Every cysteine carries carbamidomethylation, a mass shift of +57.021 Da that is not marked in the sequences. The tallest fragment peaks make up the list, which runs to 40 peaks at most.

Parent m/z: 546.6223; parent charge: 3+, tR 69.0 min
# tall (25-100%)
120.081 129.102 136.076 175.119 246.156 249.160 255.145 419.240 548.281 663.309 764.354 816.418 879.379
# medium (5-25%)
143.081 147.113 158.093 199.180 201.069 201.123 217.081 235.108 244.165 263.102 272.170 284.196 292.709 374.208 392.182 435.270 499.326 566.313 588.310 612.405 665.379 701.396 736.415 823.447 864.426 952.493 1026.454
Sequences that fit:
- KKEIIFDTDEFPR	0.99
Formula: C75H116N18O23
Residues the ladder does not order: E3-I4
Peaks accounted for:
* 120.081 = imm F
* 129.102 = b2 2+
* 158.093 = y1-NH3
* 175.119 = y1
* 217.081 = int. DT
* 235.108 = int. FD-CO
* 255.145 = y2-NH3
* 263.102 = int. FD
* 272.170 = y2
* 419.240 = y3
* 499.326 = b4
* 548.281 = y4
* 612.405 = b5
* 663.309 = y5
* 764.354 = y6
* 879.379 = y7
* 1026.454 = y8

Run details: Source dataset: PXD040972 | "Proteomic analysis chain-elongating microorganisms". The enzyme used for digestion was trypsin. Instrument = Q Exactive; fragmentation = HCD.